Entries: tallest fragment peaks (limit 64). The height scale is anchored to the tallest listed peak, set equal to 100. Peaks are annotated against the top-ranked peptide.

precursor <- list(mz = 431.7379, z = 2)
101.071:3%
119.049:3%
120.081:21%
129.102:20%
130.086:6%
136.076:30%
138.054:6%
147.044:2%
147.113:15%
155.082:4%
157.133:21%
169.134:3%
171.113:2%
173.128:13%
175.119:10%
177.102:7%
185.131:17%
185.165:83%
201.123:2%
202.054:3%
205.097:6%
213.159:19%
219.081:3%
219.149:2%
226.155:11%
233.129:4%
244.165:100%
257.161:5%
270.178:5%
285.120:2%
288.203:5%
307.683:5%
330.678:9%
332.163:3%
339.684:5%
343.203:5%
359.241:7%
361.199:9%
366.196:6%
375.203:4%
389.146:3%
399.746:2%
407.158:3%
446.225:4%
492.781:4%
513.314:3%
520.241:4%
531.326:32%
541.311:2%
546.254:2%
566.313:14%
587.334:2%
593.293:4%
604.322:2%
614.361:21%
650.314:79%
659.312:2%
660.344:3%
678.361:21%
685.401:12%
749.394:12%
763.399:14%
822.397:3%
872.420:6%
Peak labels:
- 147.113: y1 +K
- 244.165: y2 +P
- 446.225: y4 +SD
- 593.293: y5 +F
- 650.314: y6 +G
- 763.399: y7 +I
- 213.159: b2 +VI
- 270.178: b3 +G
- 129.102: y1-H2O
- 130.086: y1-NH3
- 226.155: y2-H2O
- 185.165: a2
- 171.113: IG internal
- 177.102: GF-CO internal
- 205.097: GF internal
- 407.158: GFSD internal
- 120.081: immonium F
Sequence: VIGFSDPK, probability 0.99
Mass error: +1.9 ppm
Backbone bonds with an ion: 6 of 7
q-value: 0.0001
Residues the ladder does not order: S5-D6

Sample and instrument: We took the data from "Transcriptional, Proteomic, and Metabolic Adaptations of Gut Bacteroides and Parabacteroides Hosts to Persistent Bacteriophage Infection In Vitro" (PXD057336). Digestion was done with trypsin. Fragmentation: HCD; instrument: Orbitrap Exploris 480.